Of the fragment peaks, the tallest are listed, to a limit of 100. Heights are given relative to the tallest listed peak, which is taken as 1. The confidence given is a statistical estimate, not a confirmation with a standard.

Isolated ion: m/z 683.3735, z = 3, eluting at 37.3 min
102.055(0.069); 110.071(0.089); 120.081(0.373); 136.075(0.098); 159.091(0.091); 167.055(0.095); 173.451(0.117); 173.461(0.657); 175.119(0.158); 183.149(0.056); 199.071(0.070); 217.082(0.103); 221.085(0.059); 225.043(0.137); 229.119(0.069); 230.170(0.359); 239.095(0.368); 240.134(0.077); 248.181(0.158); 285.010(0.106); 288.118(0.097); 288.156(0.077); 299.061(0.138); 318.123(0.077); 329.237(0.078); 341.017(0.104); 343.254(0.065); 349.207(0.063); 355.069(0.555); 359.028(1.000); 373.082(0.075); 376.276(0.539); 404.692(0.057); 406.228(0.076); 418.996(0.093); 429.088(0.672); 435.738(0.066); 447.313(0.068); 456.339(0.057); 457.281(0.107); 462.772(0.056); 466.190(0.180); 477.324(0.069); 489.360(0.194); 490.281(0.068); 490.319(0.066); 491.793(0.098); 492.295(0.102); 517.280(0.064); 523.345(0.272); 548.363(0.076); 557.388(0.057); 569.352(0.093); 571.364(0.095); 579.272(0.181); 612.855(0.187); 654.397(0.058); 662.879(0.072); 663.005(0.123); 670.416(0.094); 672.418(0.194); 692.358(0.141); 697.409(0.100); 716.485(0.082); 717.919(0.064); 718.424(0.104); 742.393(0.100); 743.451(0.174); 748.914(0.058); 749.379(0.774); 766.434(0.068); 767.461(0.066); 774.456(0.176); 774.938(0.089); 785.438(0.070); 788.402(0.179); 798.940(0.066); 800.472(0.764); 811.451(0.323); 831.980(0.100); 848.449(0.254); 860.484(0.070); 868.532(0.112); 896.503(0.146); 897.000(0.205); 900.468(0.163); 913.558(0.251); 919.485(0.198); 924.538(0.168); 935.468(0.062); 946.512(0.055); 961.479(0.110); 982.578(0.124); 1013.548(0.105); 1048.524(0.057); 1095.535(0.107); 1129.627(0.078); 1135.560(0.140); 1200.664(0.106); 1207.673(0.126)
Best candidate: [TMT6plex]-IIDTAGLSEAVGLLMC[Carbamidomethyl]R
Match confidence: very high
Modified residues: a TMT 6/10/11-plex tag on the N-terminus and carbamidomethylation on C16
Formula: C85[13C]4H155N22[15N]O27S2
Calculated mass: 2047.1009 Da
Precursor mass error: -1.1 ppm
Backbone bonds with an ion: 15 of 16
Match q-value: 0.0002
Protein: E3 ubiquitin-protein ligase TRIM32 (TRIM32, Q13049)
Location: 85-101
Observed mass: 2047.099 Da
Peak identities: E immonium at 102.055 | y1 at 175.119 | intact tag at 230.170 | internal DTA at 288.118 | y2-NH3 at 318.123 | b1 at 343.254 | b2 at 456.339 | y3 at 466.190 | b3 at 571.364 | y4 at 579.272 | b4-H2O at 654.397 | b4 at 672.418 | y5 at 692.358 | b5 at 743.451 | y6 at 749.379 | b6 at 800.472 | y7 at 848.449 | b7 at 913.558 | y8 at 919.485 | b8-H2O at 982.578 | y9 at 1048.524 | b9 at 1129.627 | y10 at 1135.560 | b10 at 1200.664

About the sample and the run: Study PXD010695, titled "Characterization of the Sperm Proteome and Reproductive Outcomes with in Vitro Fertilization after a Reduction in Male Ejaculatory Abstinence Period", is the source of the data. The sample analysed here came from Homo sapiens. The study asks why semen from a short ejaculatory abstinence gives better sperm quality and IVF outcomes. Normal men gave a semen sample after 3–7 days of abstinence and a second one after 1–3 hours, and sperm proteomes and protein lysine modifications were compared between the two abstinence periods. Proteolysis was carried out with trypsin. These are HCD spectra acquired on Orbitrap Fusion.